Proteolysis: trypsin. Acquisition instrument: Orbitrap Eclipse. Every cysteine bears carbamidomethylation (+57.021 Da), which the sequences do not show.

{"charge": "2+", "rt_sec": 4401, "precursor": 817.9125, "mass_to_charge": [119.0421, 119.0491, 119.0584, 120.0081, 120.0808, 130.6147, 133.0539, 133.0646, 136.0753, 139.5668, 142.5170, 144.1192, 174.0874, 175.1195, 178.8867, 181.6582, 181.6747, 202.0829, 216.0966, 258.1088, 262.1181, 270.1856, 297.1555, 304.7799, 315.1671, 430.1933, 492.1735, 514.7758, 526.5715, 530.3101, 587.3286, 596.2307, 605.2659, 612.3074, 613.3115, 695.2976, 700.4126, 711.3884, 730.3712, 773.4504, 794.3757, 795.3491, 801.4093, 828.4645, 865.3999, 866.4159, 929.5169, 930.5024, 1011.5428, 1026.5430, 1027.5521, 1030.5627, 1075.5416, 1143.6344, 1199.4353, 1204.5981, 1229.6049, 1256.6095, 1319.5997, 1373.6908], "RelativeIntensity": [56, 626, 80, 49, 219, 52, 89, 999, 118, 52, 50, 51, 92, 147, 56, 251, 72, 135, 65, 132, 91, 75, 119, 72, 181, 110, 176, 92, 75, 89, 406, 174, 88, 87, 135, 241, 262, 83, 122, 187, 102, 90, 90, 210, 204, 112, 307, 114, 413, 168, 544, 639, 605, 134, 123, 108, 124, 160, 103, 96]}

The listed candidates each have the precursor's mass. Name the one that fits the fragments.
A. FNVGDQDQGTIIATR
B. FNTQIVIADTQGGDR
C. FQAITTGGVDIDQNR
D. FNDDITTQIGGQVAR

FNDDITTQIGGQVAR, listed as D. Totals of matched b and y ions: 3 for A, 3 for B, 1 for C and 12 for D.

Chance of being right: 0.99
Marked peaks:
ion	m/z
y1	175.12
y5	530.31
y6	587.33
y7	700.41
y8	828.46
y9	929.52
y10	1030.56
y11	1143.63
y13	1373.69
b2	262.12
b4	492.17
b5	605.27
imm F	120.08
Looks chimeric with: NSLDEPIAVVGM[Oxidation]GCR [z=2] - b2 202.08, b3 315.17, b4 430.19, y5 596.23, y6 695.30, y8 865.40, y10 1075.54